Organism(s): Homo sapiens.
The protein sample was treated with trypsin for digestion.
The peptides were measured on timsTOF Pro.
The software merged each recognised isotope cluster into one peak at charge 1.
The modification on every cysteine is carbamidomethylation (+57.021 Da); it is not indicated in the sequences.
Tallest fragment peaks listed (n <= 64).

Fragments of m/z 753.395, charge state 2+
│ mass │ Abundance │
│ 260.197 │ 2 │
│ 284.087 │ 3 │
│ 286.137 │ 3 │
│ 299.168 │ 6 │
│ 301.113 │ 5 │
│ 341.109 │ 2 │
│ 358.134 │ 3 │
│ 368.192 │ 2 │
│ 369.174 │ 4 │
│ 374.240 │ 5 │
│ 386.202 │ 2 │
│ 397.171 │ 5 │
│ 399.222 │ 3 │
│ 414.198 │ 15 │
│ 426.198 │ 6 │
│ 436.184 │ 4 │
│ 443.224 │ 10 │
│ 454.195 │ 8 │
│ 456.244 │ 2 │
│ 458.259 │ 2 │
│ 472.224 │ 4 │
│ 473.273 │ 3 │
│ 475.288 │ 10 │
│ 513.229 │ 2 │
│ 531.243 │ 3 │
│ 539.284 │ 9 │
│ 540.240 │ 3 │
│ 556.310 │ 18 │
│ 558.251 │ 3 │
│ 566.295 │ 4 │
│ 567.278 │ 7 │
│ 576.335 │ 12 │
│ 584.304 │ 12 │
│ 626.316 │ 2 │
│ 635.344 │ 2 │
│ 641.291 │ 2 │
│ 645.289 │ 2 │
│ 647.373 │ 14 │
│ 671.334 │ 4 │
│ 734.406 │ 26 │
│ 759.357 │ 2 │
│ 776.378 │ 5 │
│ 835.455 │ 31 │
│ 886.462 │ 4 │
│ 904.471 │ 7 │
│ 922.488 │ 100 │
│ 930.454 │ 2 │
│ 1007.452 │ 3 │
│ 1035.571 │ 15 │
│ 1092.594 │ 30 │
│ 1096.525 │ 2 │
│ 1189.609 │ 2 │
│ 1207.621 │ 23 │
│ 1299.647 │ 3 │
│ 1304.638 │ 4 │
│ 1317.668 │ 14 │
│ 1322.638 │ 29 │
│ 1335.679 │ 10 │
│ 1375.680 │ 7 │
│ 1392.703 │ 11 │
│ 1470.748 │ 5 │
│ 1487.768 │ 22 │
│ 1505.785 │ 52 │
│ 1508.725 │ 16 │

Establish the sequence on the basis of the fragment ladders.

Neutral mass 1504.775 Da (precursor m/z 753.395, 2+).

From the C-terminus, the y series, with water plus one proton (19.018) as its origin:
y2 260.197: +241.179 = a gap consistent with K + L/I
y3 374.240: +114.043 = N
y4 475.288: +101.048 = T
y5 576.335: +101.047 = T
y6 647.373: +71.038 = A
y7 734.406: +87.033 = S
y8 835.455: +101.049 = T
y9 922.488: +87.033 = S
y10 1035.571: +113.083 = L/I
y11 1092.594: +57.023 = G
y12 1207.621: +115.027 = D
y13 1335.679: +128.058 = Q
y14 1392.703: +57.024 = G
Intact peptide (MH+) less the final y ion: 113.08 = L/I

b-ion series, N-terminus onward, starting at 1.007 (a proton):
b ion 299.168: +298.161 = unidentified residues
b ion 414.198: +115.030 = D
b ion 584.304: +170.106 = a gap consistent with A + V, or G + L/I
b ion 671.334: +87.030 = S
b ion 930.454: +259.120 = a gap consistent with K + M

From these steps alone: LGQDGLSTSATTN<gap 241.179>. Any L could be I.

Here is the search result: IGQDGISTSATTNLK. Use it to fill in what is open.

241.179 = LK (calculated 241.179)
Its calculated mass is 1504.773 Da, and the precursor gives 1504.775.

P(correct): 99%
What each peak is: {"260.197": "y2", "374.240": "y3", "475.288": "y4", "576.335": "y5", "647.373": "y6", "734.406": "y7", "835.455": "y8", "922.488": "y9", "1035.571": "y10", "1092.594": "y11", "1207.621": "y12", "1335.679": "y13", "1392.703": "y14", "299.168": "b3", "414.198": "b4", "584.304": "b6", "671.334": "b7", "930.454": "b10", "458.259": "y4-NH3", "904.471": "y9-H2O", "1189.609": "y12-H2O", "1317.668": "y13-H2O", "1375.680": "y14-NH3", "397.171": "b4-NH3", "454.195": "b5-NH3", "566.295": "b6-H2O", "567.278": "b6-NH3", "386.202": "a4", "556.310": "a6", "1505.785": "precursor", "301.113": "int. GQD", "358.134": "int. GQDG"}